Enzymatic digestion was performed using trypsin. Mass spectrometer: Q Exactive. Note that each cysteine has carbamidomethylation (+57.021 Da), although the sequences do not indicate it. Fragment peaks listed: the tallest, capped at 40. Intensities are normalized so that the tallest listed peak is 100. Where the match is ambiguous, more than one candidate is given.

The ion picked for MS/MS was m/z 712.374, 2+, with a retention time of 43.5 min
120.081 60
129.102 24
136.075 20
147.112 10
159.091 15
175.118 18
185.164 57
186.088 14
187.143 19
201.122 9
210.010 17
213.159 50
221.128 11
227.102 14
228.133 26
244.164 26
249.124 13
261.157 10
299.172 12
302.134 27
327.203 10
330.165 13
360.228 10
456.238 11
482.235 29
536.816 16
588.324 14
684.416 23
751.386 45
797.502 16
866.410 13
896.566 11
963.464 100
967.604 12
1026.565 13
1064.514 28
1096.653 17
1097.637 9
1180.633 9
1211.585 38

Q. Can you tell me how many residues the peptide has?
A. 11 amino acid residues.

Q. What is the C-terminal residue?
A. Arginine, written R.

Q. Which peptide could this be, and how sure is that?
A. VLFTPDYWQVR
Posterior probability: 0.99

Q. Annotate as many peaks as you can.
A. 175.118 y1, 588.324 y4, 751.386 y5, 866.410 y6, 963.464 y7, 482.235 y7^2, 1064.514 y8, 1211.585 y9, 213.159 b2, 360.228 b3, 185.164 a2, 221.128 int(FT-28), 228.133 int(QV), 249.124 int(FT), 261.157 int(LF), 120.081 imm(F), 136.075 imm(Y), 159.091 imm(W)

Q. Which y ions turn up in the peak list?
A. y1, y4, y5, y6, y7, y8 and y9.